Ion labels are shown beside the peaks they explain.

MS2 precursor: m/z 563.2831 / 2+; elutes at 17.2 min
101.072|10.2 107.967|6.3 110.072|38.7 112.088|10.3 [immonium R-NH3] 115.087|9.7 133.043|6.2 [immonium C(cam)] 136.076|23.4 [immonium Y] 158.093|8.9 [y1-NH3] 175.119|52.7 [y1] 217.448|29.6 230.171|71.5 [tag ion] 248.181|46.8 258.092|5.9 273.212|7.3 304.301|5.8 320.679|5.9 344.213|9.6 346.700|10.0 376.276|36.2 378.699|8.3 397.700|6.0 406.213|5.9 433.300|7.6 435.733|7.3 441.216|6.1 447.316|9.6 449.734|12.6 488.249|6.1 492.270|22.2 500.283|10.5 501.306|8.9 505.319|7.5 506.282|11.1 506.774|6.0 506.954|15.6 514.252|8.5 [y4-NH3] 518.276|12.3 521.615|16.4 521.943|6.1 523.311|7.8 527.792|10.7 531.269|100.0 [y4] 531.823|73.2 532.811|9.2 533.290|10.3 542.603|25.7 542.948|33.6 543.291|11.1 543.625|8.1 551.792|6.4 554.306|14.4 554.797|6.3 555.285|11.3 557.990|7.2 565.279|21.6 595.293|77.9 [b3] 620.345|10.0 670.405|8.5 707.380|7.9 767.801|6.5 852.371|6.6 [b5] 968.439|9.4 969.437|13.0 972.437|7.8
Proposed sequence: (+229.16)-YSDPC(+57.02)VR (confidence 0.65)

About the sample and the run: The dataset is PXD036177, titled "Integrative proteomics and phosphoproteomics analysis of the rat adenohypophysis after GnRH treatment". Derived from Rattus norvegicus. The sample: material: adenohypophysis; multiplexed conditions: negative control and GnRH (gonadorelin) treated. Digestion enzyme: trypsin. Note that the data were acquired on Q Exactive HF with HCD fragmentation.